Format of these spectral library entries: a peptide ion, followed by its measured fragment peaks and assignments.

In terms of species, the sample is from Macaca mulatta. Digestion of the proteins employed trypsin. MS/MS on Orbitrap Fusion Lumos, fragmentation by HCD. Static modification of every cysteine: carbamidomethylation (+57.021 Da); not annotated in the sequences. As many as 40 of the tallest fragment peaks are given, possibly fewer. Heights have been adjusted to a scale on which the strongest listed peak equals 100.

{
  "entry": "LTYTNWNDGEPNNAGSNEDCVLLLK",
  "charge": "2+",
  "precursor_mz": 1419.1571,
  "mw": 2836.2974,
  "masses": [178.203, 178.223, 204.087, 260.197, 360.194, 373.282, 479.252, 486.366, 558.258, 575.287, 576.275, 593.292, 745.467, 762.347, 779.373, 805.308, 860.492, 899.357, 963.350, 991.414, 1141.435, 1159.462, 1160.472, 1176.483, 1177.488, 1190.598, 1194.500, 1195.525, 1247.632, 1254.518, 1271.553, 1318.667, 1384.628, 1432.712, 1626.788, 1643.808, 1829.893, 1830.869, 1944.898, 1945.953],
  "heights": [33, 28, 5, 16, 7, 15, 7, 23, 7, 8, 7, 6, 17, 11, 10, 8, 9, 9, 6, 6, 8, 10, 10, 7, 15, 9, 7, 7, 40, 9, 12, 18, 7, 12, 17, 100, 11, 13, 11, 7],
  "label": ["", "", "", "y2", "b3-H2O", "y3", "b4", "y4", "", "b5-H2O", "", "b5", "y6", "b6-NH3", "b6", "", "y7", "", "", "b8-NH3", "", "", "", "", "b10-NH3", "y10", "b10", "", "y11", "", "", "y12", "", "y13", "y15-NH3", "y15", "", "", "y18", ""]
}
How sure: 0.99

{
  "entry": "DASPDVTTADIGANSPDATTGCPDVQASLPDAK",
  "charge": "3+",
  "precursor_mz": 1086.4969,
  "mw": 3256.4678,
  "masses": [178.216, 185.091, 213.086, 218.149, 274.103, 284.124, 284.160, 300.119, 312.155, 395.193, 412.220, 413.204, 430.230, 440.214, 543.315, 567.248, 570.800, 585.254, 630.345, 686.300, 693.354, 700.315, 701.382, 769.339, 787.352, 812.410, 813.396, 829.441, 840.375, 858.385, 928.503, 973.414, 1068.482, 1140.590, 1300.616, 1357.642, 1415.625, 1458.691, 1559.736, 1842.853],
  "heights": [14, 8, 36, 31, 8, 15, 7, 8, 23, 8, 7, 9, 100, 10, 14, 7, 9, 17, 20, 8, 7, 14, 21, 7, 9, 7, 10, 15, 7, 6, 10, 8, 7, 75, 11, 30, 7, 16, 11, 7],
  "label": ["", "int. SP", "int. PD", "y2", "b3", "int. PDA", "", "int. SPD", "int. PDV", "", "y4-H2O", "y4-NH3", "y4", "int. PDVQ", "y5", "", "y11 2+", "b6", "y6", "b7", "", "", "y7", "b8-H2O", "b8", "y8-NH3", "", "y8", "b9-H2O", "b9", "y9", "b10", "b11-H2O", "y11", "y12", "y13", "b15", "y14", "y15", "y18"]
}
How sure: 0.99